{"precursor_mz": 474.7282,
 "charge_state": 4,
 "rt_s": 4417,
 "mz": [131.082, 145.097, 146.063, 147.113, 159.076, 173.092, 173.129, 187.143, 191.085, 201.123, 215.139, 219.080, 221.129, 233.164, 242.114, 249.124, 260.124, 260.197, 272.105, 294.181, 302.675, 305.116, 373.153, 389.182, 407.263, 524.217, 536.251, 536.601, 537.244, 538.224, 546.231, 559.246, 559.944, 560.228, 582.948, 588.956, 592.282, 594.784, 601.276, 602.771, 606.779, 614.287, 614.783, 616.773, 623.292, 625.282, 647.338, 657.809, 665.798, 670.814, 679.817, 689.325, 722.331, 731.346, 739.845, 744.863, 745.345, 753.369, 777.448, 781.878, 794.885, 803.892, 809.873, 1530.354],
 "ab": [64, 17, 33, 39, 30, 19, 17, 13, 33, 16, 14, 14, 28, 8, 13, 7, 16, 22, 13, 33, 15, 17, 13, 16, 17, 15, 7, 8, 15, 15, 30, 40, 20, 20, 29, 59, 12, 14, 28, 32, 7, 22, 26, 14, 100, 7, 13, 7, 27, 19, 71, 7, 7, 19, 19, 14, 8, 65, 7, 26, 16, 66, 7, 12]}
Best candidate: MSATFIGNSTAIQELFK, carrying a calcium ion in place of two protons (+37.947 Da) at an undetermined site
Probability correct: 90%
Also possible: none
From protein: Tubulin beta chain (PSYICH_LOCUS1846, A0A9P0G355) | Location: 363-379 | Species: Psylliodes chrysocephalus | Measured neutral mass: 1894.884 Da
Assigned peaks: 147.113 y1, 294.181 y2, 407.263 y3, 594.784 y10++, 623.292 y11++, 753.369 y13++, 803.892 y14++, 219.080 b2, 614.287 y11-H2O++, 614.783 y11-NH3++, 794.885 y14-H2O++, 272.105 b3-H2O, 373.153 b4-H2O, 191.085 a2, 242.114 int SAT-H2O, 260.124 int SAT

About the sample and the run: The biological source of the sample is Psylliodes chrysocephalus. Recorded for this sample: material: whole body, adult females (pool of 4). The peptides result from digestion with trypsin. Peptides were fragmented with HCD and the spectra were recorded on Q Exactive.